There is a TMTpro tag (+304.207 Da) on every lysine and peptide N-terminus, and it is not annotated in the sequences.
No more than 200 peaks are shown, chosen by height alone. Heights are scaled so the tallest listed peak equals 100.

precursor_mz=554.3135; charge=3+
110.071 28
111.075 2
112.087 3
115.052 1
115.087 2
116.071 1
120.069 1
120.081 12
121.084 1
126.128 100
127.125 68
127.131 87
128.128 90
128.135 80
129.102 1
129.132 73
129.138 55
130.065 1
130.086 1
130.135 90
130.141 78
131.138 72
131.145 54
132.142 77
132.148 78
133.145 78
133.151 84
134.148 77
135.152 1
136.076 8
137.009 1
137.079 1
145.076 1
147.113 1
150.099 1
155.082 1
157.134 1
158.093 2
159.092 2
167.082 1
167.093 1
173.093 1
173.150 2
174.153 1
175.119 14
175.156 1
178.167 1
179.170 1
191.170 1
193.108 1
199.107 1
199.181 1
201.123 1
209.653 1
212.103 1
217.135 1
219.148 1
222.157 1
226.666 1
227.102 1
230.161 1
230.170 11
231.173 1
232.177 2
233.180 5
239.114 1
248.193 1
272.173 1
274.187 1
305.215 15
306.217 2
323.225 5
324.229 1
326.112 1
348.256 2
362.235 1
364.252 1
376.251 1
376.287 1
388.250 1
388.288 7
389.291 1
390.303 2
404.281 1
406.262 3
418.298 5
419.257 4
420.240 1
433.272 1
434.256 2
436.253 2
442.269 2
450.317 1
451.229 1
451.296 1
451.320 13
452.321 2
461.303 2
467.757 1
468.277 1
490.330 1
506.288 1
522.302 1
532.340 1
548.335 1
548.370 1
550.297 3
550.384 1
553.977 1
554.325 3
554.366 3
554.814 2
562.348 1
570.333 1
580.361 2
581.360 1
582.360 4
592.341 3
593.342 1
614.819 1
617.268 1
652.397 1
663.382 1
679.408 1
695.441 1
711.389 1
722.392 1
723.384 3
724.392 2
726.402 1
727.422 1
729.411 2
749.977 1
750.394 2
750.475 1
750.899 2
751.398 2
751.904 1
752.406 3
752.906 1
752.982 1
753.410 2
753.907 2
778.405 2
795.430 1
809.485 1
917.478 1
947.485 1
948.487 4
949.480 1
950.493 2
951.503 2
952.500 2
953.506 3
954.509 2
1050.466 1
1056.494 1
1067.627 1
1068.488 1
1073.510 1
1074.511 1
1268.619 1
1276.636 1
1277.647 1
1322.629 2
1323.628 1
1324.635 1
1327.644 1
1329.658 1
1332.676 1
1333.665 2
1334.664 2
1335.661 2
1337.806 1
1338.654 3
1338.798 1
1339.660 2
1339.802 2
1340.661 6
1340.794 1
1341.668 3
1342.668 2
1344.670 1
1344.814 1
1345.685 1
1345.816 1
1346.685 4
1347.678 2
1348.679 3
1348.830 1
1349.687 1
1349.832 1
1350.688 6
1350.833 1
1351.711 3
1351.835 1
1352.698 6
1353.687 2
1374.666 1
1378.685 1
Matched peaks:
* 451.320 = y1 +K
* 580.361 = y2 +E
* 442.269 = y4(2+) +RF
* 419.257 = b1 +N
* 550.297 = b2 +M
* 663.382 = b3 +L
* 778.405 = b4 +D
* 467.757 = b5(2+) +R
* 562.348 = y2-H2O
* 917.478 = b5-NH3
* 522.302 = a2
* 112.087 = Imm-R-NH3
* 120.081 = Imm-F
* 305.215 = cleaved tag
* 126.128 = tag reporter
* 127.125 = tag reporter
* 127.131 = tag reporter
* 128.128 = tag reporter
* 128.135 = tag reporter
* 129.132 = tag reporter
* 129.138 = tag reporter
* 130.135 = tag reporter
* 130.141 = tag reporter
* 131.138 = tag reporter
* 131.145 = tag reporter
* 132.142 = tag reporter
* 132.148 = tag reporter
* 133.145 = tag reporter
* 133.151 = tag reporter
* 134.148 = tag reporter
* 135.152 = tag reporter
* 121.084 = Imm-F 13C
* 306.217 = cleaved tag 13C
* 452.321 = y1 13C
* 581.360 = y2 13C
Peptide: NMLDRFEK, probability 90%
Modifications: only the fixed ones
Chemical formula: C61[13C]14H123N15[15N]4O20S
Precursor error: -4.6 ppm
Share of listed intensity explained: 81%
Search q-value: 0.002
Protein match: KxDL motif-containing protein 1 (KXD1, Q9BQD3)
Position in protein: 33-40
Species: Homo sapiens
Neutral mass: 1659.919 Da
Order not shown by the fragments: none

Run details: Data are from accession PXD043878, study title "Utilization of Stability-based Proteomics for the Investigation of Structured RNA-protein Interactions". The sample derives from Homo sapiens. Conditions of this sample: strain: LNCaP; material: nuclear lysate. Cleavage enzyme: trypsin. Fragment spectra were generated by HCD and measured on Orbitrap Exploris 480.